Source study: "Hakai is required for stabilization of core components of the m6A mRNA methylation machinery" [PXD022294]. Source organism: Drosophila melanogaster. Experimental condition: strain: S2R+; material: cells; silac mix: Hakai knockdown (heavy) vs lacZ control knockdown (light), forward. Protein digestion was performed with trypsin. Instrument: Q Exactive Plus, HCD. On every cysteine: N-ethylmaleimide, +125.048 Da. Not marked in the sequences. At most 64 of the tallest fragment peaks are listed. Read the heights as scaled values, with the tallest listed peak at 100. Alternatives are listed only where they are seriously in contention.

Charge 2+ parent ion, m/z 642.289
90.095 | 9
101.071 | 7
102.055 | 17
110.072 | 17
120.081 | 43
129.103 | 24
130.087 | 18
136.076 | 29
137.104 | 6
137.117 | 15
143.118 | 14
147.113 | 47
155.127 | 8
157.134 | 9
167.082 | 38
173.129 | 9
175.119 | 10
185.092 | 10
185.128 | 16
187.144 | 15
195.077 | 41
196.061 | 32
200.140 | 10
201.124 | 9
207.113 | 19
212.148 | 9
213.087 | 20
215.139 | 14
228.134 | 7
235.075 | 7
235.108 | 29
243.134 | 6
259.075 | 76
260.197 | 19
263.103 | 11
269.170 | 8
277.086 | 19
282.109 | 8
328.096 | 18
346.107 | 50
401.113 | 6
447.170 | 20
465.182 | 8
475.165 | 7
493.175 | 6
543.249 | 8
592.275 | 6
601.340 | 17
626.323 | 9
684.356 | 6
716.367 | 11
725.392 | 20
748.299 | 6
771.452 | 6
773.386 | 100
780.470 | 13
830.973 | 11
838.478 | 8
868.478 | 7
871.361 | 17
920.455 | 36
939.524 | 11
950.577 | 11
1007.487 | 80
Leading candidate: EM[Oxidation]SFGDCLIK (99%)
Modified residues: oxidation on M2; Explained intensity: 54%; Bonds covered: 7 of 9; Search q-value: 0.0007; Precursor neutral mass: 1282.563 Da; Stretches of unproven order: E1-M2, C7-L8
Peaks accounted for:
147.113  y1
260.197  y2
601.340  y4
716.367  y5
773.386  y6
920.455  y7
1007.487  y8
277.086  b2
129.103  y1-H2O
130.087  y1-NH3
213.087  b2-CH4SO
259.075  b2-H2O
346.107  b3-H2O
493.175  b4-H2O
102.055  a1
207.113  SF-CO internal
235.075  M[Oxidation]S internal
235.108  SF internal
401.113  GDC internal
120.081  immonium F